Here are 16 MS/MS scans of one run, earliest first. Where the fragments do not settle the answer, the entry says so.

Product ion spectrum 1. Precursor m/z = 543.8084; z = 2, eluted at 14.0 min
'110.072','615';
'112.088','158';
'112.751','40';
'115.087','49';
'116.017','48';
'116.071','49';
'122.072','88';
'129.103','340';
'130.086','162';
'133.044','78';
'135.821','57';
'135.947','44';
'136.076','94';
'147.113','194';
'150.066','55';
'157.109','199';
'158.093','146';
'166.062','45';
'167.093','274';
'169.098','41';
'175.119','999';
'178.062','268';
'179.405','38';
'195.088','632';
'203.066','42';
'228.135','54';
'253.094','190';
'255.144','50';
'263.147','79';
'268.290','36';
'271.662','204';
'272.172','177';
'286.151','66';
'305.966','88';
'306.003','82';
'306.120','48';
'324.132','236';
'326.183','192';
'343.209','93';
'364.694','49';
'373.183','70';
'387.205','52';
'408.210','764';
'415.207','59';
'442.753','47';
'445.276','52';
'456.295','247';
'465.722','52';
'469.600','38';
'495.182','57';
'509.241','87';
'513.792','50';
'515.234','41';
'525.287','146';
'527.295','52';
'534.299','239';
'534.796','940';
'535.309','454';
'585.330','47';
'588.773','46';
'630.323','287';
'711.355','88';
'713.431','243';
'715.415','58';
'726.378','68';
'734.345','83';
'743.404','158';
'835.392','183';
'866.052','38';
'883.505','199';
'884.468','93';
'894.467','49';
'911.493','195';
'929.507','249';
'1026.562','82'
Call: RSEKELPAR via the M+1 peak
Confidence in the match: secure, 99%
Modifications: none; Intensity explained: 40%; Cleavages seen: 6 of 8; From protein: Glutamate synthase (aspB1, Q18C58)
Peaks accounted for:
175.119: y_1
534.796: parent-NH3++
630.323: b_5
929.507: y_8
456.295: y_4
713.431: y_6
534.299: parent-H2O++
157.109: y_1-H2O
883.505: a_8
911.493: b_8
326.183: y_3-NH3
112.088: R-NH3 immonium
743.404: b_6
158.093: y_1-NH3
343.209: y_3
373.183: b_3
726.378: b_6-NH3
715.415: a_6
894.467: b_8-NH3
585.330: y_5

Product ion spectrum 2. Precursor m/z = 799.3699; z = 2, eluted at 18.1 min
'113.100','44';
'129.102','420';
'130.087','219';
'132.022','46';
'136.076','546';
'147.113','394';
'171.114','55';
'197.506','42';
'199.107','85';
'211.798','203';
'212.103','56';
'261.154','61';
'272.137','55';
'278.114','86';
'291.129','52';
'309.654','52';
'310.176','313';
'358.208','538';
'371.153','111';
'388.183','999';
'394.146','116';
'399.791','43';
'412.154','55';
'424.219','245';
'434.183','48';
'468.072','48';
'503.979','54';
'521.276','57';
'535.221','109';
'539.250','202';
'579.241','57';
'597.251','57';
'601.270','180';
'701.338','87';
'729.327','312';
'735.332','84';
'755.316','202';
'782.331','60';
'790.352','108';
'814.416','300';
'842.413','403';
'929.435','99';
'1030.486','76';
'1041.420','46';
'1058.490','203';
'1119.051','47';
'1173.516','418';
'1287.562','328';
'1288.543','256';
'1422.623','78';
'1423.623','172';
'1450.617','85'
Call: RDTNNQISEDNYK via the M+1 peak
Confidence in the match: secure, 99%
Modifications: none; Intensity explained: 61%; Cleavages seen: 9 of 12; From protein: Helicase loader ATPase, dnaI (dnaI, Q181Q5)
Peaks accounted for:
136.076: Y immonium
129.102: y_1-H2O
1173.516: b_10
842.413: b_7
147.113: y_1
1287.562: b_11
310.176: y_2
729.327: b_6
814.416: a_7
424.219: y_3
130.087: y_1-NH3
1058.490: b_9
755.316: y_6
539.250: y_4
601.270: b_5
1423.623: y_12-NH3
790.352: parent-NH3++
929.435: b_8
701.338: a_6
278.114: int. NY
1450.617: b_12
1422.623: y_12-H2O
272.137: b_2

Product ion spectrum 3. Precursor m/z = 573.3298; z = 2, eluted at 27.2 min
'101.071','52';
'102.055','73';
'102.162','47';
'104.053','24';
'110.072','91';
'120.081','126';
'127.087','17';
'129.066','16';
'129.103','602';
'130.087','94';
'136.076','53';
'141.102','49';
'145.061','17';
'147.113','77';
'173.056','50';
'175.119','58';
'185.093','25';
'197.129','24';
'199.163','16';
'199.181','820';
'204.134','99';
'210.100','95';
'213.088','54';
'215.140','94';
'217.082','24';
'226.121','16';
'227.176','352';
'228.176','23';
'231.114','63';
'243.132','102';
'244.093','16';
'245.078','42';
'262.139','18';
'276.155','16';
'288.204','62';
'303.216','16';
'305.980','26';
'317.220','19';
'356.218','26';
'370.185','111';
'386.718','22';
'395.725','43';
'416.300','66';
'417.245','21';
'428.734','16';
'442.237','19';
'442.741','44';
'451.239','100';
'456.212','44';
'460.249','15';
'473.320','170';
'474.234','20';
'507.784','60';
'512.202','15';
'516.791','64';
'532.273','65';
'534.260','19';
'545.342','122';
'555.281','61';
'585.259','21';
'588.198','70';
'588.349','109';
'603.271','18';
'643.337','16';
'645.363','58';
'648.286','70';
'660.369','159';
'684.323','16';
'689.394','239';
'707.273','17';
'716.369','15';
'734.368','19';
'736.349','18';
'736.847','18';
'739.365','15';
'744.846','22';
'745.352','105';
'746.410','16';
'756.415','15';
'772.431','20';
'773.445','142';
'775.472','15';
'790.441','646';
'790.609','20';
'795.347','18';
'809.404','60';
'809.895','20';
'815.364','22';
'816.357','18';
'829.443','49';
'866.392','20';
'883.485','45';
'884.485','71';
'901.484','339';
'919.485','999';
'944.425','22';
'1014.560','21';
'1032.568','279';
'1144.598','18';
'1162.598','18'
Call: none found

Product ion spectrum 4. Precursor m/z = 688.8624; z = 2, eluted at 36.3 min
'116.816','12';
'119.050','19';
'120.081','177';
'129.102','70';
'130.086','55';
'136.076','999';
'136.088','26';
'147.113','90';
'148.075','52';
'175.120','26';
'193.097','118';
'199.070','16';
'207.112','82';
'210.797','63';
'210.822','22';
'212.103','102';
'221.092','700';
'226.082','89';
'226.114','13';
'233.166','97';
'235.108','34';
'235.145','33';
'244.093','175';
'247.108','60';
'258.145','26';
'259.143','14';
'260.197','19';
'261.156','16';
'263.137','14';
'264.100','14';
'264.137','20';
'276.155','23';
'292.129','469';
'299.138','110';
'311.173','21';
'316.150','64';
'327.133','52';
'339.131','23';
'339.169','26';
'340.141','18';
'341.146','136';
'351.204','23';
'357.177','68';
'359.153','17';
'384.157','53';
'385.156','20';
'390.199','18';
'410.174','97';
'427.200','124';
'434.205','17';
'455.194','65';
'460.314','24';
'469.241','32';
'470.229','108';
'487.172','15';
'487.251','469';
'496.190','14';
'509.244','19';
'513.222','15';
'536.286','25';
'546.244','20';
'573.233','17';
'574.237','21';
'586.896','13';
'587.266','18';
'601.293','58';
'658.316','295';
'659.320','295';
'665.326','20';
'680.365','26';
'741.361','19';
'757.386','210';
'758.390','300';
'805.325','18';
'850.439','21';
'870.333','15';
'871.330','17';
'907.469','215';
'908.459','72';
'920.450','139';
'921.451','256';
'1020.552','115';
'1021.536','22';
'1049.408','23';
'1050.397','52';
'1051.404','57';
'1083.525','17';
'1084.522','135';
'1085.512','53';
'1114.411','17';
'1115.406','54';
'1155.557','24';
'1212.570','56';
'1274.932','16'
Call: ENLLGK(+57.02)EGQGFK
Confidence in the match: uncertain, 40%
Peaks accounted for:
907.469: y_8
120.081: F immonium
244.093: b_2
1020.552: y_9
147.113: y_1
226.082: b_2-H2O
129.102: y_1-H2O
357.177: b_3
130.086: y_1-NH3
339.169: b_3-H2O
536.286: y_5
351.204: y_3
850.439: y_7
665.326: y_6
1083.525: b_10

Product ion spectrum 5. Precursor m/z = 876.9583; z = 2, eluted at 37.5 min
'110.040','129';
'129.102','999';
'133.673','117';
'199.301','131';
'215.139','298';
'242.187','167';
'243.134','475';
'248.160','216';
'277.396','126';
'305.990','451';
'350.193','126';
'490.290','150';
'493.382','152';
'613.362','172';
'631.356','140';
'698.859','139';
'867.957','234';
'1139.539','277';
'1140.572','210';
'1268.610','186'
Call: ELLKEYADGKDIETK via the M+1 peak
Confidence in the match: probable, 90%
Modifications: none; Intensity explained: 68%; Cleavages seen: 6 of 14; From protein: tRNA-binding protein (CD630_29640, Q184F3)
Peaks accounted for:
129.102: y_1-H2O
243.134: b_2
215.139: a_2
1139.539: y_10
867.957: parent-NH3++
248.160: y_2
1268.610: y_11
613.362: b_5
242.187: int. LK
490.290: y_4
698.859: y_12++

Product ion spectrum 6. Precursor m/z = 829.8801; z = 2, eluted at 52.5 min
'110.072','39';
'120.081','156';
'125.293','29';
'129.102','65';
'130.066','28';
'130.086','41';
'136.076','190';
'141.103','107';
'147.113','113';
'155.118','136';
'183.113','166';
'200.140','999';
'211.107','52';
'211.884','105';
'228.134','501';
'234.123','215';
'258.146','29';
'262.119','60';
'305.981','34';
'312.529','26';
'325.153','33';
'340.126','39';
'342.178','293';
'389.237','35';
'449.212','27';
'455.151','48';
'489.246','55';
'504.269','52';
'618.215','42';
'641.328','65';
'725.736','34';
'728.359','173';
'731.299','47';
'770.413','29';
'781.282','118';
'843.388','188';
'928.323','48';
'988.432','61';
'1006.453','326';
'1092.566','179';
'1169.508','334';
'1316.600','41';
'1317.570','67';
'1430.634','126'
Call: NINFYYDSHDIEK via the M+1 peak
Confidence in the match: secure, 99%
Modifications: none; Intensity explained: 78%; Cleavages seen: 10 of 12; From protein: Rhamnogalacturonase A/B/Epimerase-like pectate lyase domain-containing protein (CD630_30240, Q184L3)
Peaks accounted for:
200.140: a_2
228.134: b_2
1169.508: y_9
1006.453: y_8
342.178: b_3
234.123: int. NF-CO
136.076: Y immonium
843.388: y_7
728.359: y_6
120.081: F immonium
1430.634: y_11
147.113: y_1
129.102: y_1-H2O
641.328: y_5
988.432: y_8-H2O
262.119: int. NF
489.246: b_4
211.107: b_2-NH3
504.269: y_4
455.151: int. DSHD
130.086: y_1-NH3
1316.600: y_10
340.126: int. DSH
110.072: H immonium
389.237: y_3
325.153: b_3-NH3
258.146: y_2-H2O

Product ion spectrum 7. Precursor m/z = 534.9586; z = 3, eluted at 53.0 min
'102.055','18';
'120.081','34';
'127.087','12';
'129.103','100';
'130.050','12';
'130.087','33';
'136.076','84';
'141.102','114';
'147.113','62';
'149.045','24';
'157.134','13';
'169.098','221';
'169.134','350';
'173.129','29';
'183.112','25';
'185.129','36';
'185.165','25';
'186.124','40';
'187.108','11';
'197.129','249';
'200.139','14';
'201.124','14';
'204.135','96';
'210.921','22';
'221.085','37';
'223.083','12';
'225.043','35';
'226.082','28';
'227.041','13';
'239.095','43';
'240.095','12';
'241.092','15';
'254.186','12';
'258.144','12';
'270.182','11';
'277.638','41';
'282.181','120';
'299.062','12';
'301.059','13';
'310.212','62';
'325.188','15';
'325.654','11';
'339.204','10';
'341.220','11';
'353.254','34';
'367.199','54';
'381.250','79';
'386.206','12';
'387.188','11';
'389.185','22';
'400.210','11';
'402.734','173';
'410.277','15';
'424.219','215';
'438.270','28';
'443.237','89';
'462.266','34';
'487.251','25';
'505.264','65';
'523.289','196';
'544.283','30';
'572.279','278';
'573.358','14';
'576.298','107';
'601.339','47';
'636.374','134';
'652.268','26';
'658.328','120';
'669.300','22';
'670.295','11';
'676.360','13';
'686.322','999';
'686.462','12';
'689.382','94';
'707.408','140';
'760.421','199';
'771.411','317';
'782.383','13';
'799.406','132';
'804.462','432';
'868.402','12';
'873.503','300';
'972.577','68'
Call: (+57.02)-RAGTENIPAIVGYGK
Confidence in the match: favoured, 65%
Peaks accounted for:
686.322: b_6
804.462: y_8
771.411: a_7
572.279: b_5
169.098: int. PA
424.219: y_4
523.289: y_5
402.734: y_8++
707.408: y_7
636.374: y_6
799.406: b_7
658.328: a_6
282.181: int. IPA
141.102: int. PA-CO
129.103: y_1-H2O
204.135: y_2
443.237: b_4
136.076: Y immonium
381.250: int. PAIV
147.113: y_1
367.199: y_3
601.339: int. PAIVGY
277.638: b_5-H2O++
186.124: y_2-H2O
185.129: int. AI
130.087: y_1-NH3
544.283: a_5
438.270: int. PAIVG
669.300: b_6-NH3
102.055: E immonium
325.188: int. NIP
782.383: b_7-NH3
157.134: int. AI-CO
270.182: int. IVG
341.220: int. AIVG
400.210: b_7++
187.108: y_2-NH3

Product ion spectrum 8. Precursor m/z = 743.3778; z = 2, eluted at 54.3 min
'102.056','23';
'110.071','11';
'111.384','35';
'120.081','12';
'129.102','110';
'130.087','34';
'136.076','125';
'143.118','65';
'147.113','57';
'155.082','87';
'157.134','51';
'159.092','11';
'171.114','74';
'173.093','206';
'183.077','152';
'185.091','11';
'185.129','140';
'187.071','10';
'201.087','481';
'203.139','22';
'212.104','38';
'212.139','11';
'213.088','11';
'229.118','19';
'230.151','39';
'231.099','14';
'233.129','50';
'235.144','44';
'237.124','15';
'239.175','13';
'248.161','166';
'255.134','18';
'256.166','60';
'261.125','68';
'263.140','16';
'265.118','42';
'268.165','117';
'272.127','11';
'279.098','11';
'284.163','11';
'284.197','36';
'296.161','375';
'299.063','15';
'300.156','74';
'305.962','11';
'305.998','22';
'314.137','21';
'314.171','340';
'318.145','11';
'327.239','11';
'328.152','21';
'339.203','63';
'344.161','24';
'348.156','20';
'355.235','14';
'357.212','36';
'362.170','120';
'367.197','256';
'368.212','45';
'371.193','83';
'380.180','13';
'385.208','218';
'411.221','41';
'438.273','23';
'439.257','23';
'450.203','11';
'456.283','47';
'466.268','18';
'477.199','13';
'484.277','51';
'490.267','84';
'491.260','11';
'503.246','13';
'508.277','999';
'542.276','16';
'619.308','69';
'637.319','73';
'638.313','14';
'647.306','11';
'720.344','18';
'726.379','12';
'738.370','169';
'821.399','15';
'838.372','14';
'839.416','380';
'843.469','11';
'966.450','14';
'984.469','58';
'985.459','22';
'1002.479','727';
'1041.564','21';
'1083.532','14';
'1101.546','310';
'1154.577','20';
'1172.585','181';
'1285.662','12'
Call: EALAVYTTEPYTK
Confidence in the match: secure, 99%
Modifications: none; Intensity explained: 87%; Cleavages seen: 11 of 12; From protein: Electron transfer flavoprotein subunit alpha (etfA3, Q18AQ5); Termini: one end was not made by the enzyme
Peaks accounted for:
508.277: y_4
1002.479: y_8
201.087: b_2
839.416: y_7
296.161: b_3-H2O
314.171: b_3
1101.546: y_9
367.197: b_4-H2O
385.208: b_4
173.093: a_2
1172.585: y_10
738.370: y_6
248.161: y_2
183.077: b_2-H2O
185.129: int. AL
136.076: Y immonium
362.170: int. PYT
129.102: y_1-H2O
490.267: y_4-H2O
171.114: int. AV
637.319: y_5
619.308: y_5-H2O
261.125: int. PY
143.118: int. AV-CO
256.166: int. ALA
984.469: y_8-H2O
147.113: y_1
157.134: int. AL-CO
484.277: b_5
233.129: int. PY-CO
456.283: a_5
235.144: int. VY-CO
265.118: int. YT
411.221: y_3
230.151: y_2-H2O
284.197: int. LAV
357.212: a_4
130.087: y_1-NH3
344.161: int. PYT-H2O
102.056: a_1
985.459: y_8-NH3
328.152: int. TEP
1154.577: y_10-H2O
466.268: b_5-H2O
263.140: int. VY
542.276: y_9-H2O++
821.399: y_7-H2O
237.124: int. YT-CO
1083.532: y_9-H2O
355.235: int. ALAV
231.099: int. TE
1285.662: y_11
213.088: int. TE-H2O

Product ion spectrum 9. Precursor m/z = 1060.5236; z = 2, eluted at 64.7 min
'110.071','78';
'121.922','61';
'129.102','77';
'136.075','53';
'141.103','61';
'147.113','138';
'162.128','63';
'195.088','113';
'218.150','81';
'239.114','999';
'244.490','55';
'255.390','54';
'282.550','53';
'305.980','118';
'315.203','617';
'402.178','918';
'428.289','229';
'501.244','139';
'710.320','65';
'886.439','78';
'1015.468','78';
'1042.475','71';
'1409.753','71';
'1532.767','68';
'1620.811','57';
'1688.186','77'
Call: THYVSANLEEATM(+15.99)EVLPAK via the M+1 peak
Confidence in the match: secure, 99%
Modifications: oxidation on M13; Intensity explained: 76%; Cleavages seen: 8 of 18; From protein: phosphoribosylaminoimidazolesuccinocarboxamide synthase (CD630_04890, Q188T0)
Peaks accounted for:
239.114: b_2
402.178: b_3
315.203: y_3
428.289: y_4
501.244: b_4
147.113: y_1
218.150: y_2
886.439: b_8
110.071: H immonium
129.102: y_1-H2O
136.075: Y immonium

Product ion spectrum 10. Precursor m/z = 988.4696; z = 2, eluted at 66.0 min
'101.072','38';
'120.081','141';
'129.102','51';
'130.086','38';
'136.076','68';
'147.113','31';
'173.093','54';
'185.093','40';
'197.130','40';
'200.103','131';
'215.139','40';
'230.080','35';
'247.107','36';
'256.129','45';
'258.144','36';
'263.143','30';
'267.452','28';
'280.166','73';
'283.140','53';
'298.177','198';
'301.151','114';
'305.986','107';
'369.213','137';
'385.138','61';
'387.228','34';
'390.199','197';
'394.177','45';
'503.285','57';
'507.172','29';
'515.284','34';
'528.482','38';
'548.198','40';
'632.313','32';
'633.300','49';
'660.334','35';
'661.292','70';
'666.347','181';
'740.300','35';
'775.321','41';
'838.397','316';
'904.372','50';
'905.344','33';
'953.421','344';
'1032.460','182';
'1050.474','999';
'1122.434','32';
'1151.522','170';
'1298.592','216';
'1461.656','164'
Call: LTTAQYFTPN(+0.98)GDYINEK
Confidence in the match: secure, 99%
Modifications: deamidation on N10; Intensity explained: 83%; Cleavages seen: 12 of 16; From protein: Carboxy-terminal protease (CD630_34550, Q180V3)
Peaks accounted for:
1050.474: y_9
953.421: y_8
838.397: y_7
1298.592: y_11
298.177: b_3-H2O
390.199: y_3
1032.460: y_9-H2O
666.347: y_5
1151.522: y_10
1461.656: y_12
120.081: F immonium
369.213: b_4-H2O
200.103: int. AQ
301.151: int. TAQ
136.076: Y immonium
385.138: int. PN(+0.98)GD
503.285: y_4
173.093: int. TA
283.140: int. TAQ-H2O
129.102: y_1-H2O
215.139: b_2
197.130: b_2-H2O
548.198: int. PN(+0.98)GDY
101.072: Q immonium
130.086: y_1-NH3
258.144: y_2-H2O
660.334: b_6-H2O
387.228: b_4
515.284: b_5
147.113: y_1

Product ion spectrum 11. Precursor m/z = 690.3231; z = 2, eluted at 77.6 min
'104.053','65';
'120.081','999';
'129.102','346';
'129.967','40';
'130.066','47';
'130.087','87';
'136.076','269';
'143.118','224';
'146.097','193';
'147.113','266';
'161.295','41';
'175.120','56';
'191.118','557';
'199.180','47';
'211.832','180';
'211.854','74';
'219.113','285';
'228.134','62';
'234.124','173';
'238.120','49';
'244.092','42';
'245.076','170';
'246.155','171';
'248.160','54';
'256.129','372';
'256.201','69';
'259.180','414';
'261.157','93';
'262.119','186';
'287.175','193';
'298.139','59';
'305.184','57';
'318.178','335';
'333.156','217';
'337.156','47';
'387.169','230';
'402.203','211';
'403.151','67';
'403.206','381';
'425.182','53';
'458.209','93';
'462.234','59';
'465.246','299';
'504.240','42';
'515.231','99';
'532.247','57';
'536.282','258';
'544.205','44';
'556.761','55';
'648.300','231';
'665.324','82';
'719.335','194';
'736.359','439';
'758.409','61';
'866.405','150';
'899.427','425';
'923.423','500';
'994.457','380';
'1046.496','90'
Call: AFNFYAEAFGGGK via the M+1 peak
Confidence in the match: secure, 99%
Modifications: none; Intensity explained: 53%; Cleavages seen: 10 of 12; From protein: PhnB-like domain-containing protein (CD630_36180, Q181M0)
Peaks accounted for:
120.081: F immonium
191.118: a_2
736.359: y_8
899.427: y_9
129.102: y_1-H2O
318.178: y_4
465.246: y_5
219.113: b_2
136.076: Y immonium
147.113: y_1
536.282: y_6
648.300: y_7-NH3
333.156: b_3
719.335: y_8-NH3
262.119: int. FN
234.124: int. FN-CO
261.157: y_3
1046.496: y_10
130.087: y_1-NH3
665.324: y_7
425.182: int. NFY

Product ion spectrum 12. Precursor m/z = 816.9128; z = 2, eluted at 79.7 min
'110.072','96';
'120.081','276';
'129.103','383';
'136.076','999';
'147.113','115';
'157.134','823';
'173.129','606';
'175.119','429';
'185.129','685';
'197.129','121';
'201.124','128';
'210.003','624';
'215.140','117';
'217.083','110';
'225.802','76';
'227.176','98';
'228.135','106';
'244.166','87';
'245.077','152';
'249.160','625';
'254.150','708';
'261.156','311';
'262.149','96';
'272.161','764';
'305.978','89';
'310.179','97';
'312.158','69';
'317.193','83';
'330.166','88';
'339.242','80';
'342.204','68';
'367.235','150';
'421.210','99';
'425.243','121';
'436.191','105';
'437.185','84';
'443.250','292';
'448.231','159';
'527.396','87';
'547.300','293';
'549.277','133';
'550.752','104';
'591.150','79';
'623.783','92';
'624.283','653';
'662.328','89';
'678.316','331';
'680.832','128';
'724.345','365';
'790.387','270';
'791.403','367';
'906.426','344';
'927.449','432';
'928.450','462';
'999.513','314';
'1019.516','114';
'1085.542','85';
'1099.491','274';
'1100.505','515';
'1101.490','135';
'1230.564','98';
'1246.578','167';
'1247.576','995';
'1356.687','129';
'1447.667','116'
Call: AISIN(+0.98)NLDIELC(+57.02)EK
Confidence in the match: uncertain, 50%
Other candidates: AISINN(+0.98)LDIELC(+57.02)EK - outside chance, 35%; AISINNLDIELC(+57.02)EK via the M+1 peak - outside chance, 10%
The 1 Da shift has two readings: isotope or deamidation.
From protein: Membrane protein (CD630_05170, Q188W6)
Peaks accounted for, taking the likeliest candidate:
157.134: a_2
272.161: b_3
254.150: b_3-H2O
185.129: b_2
129.103: y_1-H2O
791.403: y_6
906.426: y_7
678.316: y_5
367.235: b_4-H2O
549.277: y_4
147.113: y_1
1019.516: y_8
436.191: y_3
1230.564: y_10-H2O
244.166: a_3
342.204: int. LDI

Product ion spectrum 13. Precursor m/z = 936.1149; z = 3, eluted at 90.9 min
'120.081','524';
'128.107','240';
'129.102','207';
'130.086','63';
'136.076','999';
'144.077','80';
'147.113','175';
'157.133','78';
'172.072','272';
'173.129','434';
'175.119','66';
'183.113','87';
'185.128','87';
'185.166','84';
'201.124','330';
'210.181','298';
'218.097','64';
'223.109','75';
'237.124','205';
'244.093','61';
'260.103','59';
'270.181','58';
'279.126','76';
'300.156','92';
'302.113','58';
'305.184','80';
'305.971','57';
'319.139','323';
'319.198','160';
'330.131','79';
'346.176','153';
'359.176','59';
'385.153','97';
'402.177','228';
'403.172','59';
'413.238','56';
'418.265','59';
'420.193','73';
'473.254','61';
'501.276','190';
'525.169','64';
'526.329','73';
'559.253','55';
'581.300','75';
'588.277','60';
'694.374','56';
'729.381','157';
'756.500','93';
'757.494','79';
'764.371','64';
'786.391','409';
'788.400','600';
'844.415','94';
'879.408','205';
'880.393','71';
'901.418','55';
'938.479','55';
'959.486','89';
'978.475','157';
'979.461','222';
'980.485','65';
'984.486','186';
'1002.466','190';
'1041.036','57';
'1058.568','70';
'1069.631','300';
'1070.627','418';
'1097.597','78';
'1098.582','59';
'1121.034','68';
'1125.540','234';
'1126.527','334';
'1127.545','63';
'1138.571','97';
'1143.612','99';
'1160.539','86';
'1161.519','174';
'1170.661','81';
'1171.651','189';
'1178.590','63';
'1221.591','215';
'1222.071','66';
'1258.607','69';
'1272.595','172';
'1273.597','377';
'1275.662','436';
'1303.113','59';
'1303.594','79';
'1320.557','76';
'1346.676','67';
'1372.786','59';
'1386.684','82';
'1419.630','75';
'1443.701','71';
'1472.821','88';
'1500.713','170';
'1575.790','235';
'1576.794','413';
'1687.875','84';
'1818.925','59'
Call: VTYSN(+0.98)C(+57.02)YVIEPPKDSIEDIFDTAK via the M+1 peak
Confidence in the match: favoured, 75%
Other candidates: VTYSNC(+57.02)YVIEPPKDSIEDIFDTAK via the M+2 peak - outside chance, 15%
The 1 Da shift has two readings: isotope or deamidation.
From protein: Vitamin B12-dependent ribonucleotide reductase (CD630_12610, Q18BC3)
Peaks accounted for, taking the likeliest candidate:
136.076: Y immonium
788.400: y_14++
120.081: F immonium
173.129: a_2
1576.794: y_14 isotope
201.124: b_2
1575.790: y_14
1221.591: y_21++
129.102: y_1-H2O
147.113: y_1
319.198: y_3
346.176: b_3-H2O
1138.571: y_10
844.415: y_15-NH3++
183.113: b_2-H2O
581.300: y_5
130.086: y_1-NH3
1303.113: y_22++
694.374: y_6

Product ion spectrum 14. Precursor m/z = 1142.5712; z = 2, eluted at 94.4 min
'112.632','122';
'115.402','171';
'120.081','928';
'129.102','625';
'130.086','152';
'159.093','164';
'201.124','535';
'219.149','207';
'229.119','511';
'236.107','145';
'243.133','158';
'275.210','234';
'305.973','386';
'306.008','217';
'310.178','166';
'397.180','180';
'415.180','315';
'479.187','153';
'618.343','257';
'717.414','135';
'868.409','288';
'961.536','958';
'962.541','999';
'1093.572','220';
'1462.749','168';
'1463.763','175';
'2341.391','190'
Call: DLEGLEYEQLMPFVEVDKK via the M+2 peak
Confidence in the match: probable, 90%
Modifications: none; Intensity explained: 70%; Cleavages seen: 7 of 18; From protein: Isoleucine--tRNA ligase (ileS, Q182V2)
Peaks accounted for:
962.541: y_8 isotope
961.536: y_8
120.081: F immonium
129.102: y_1-H2O
201.124: a_2
229.119: b_2
415.180: b_4
618.343: y_5
275.210: y_2
1463.763: y_12 isotope
1462.749: y_12
243.133: int. LE
130.086: y_1-NH3
717.414: y_6

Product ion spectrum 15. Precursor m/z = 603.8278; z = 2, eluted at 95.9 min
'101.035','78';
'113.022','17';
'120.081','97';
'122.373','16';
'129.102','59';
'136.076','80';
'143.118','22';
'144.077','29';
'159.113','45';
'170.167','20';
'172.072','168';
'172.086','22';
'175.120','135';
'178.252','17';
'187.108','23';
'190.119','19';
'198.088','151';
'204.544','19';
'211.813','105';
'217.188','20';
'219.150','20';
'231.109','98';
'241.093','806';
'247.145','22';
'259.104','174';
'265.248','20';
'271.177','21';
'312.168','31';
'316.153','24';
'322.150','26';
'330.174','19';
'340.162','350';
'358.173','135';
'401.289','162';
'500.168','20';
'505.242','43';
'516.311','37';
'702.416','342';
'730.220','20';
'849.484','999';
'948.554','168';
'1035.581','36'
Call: (+43.01)-GASVFVSDLIR
Confidence in the match: probable, 90%
Modifications: carbamylation on the N-terminus; Intensity explained: 85%; Cleavages seen: 8 of 10; From protein: Hypoxanthine phosphoribosyltransferase (hpt, Q183C4)
Peaks accounted for:
849.484: y_7
241.093: b_3-H2O
340.162: b_4-H2O
702.416: y_6
259.104: b_3
948.554: y_8
172.072: b_2
401.289: y_3
175.120: y_1
358.173: b_4
231.109: a_3
120.081: F immonium
101.035: b_1
159.113: int. SV-CO
505.242: b_5
516.311: y_4
1035.581: y_9
144.077: a_2
316.153: int. SDL
187.108: int. SV
247.145: int. VF
271.177: y_2-NH3
219.150: int. VF-CO

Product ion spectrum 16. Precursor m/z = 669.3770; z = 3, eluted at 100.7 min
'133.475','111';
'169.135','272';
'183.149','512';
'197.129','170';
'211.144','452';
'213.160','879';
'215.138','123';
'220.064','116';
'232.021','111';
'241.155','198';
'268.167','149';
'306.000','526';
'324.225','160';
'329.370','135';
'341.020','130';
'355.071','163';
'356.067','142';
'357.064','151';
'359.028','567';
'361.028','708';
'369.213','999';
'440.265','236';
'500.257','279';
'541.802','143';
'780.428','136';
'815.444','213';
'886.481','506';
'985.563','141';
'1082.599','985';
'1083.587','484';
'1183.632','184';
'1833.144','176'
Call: (+26.02)-TLQMPIITPVAFEVGHVK
Confidence in the match: probable, 85%
Modifications: an acetaldehyde adduct on the N-terminus; Intensity explained: 63%; Cleavages seen: 9 of 17; From protein: Bifunctional carbon monoxide dehydrogenase/acetyl-CoA synthase, subunit delta (CD630_07250, Q189S1)
Peaks accounted for:
369.213: b_3
1082.599: y_10
213.160: a_2
183.149: int. PI-CO
886.481: y_8
211.144: int. PI
500.257: b_4
169.135: int. PV-CO
440.265: y_4
815.444: y_7
241.155: b_2
1183.632: y_11
197.129: int. PV
268.167: int. PVA
541.802: y_10++
985.563: y_9
215.138: int. IT

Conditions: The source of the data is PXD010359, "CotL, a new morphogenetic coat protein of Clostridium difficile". Derived from Clostridioides difficile 630. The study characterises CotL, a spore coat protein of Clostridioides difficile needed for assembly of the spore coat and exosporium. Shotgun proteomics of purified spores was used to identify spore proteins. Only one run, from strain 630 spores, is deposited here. Sample details: strain: 630; material: spores; extract: total spore proteins, urea 8 M. The protein sample was treated with trypsin for digestion. Peptides were fragmented with HCD and the spectra were recorded on Q Exactive HF.